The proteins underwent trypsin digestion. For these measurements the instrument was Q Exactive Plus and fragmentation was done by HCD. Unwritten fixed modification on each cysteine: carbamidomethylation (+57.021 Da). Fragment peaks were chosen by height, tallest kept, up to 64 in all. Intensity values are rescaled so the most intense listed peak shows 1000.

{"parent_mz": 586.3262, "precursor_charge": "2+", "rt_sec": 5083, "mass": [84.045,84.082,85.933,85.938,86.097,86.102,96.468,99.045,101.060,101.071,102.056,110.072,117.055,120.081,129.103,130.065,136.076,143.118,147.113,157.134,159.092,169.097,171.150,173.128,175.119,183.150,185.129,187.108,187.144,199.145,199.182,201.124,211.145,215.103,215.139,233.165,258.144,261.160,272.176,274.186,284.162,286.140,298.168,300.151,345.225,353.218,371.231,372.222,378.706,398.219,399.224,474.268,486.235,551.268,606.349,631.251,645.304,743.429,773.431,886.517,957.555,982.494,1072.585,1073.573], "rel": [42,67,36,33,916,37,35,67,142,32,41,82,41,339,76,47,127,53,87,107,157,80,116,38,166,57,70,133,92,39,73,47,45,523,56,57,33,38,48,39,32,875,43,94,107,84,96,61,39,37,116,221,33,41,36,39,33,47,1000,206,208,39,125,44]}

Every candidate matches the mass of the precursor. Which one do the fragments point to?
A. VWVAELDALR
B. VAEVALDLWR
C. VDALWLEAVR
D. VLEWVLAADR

C, i.e. VDALWLEAVR. A count of matched b and y ions gives 3 for A, 5 for B, 11 for C and 2 for D.

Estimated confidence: 0.99
Ion assignments:
ion	m/z
y6	773.43
Imm-L/I	86.10
b3	286.14
b2	215.10
y4	474.27
y8	957.56
y7	886.52
y1	175.12
Imm-W	159.09
a2	187.11
y9	1072.59
b4	399.22
AL-CO internal	157.13
y3	345.23
a4	371.23
AL internal	185.13
Imm-E-H2O	84.05
Imm-E	102.06
y2	274.19
y6-NH3++	378.71
DALW internal	486.24
a3	258.14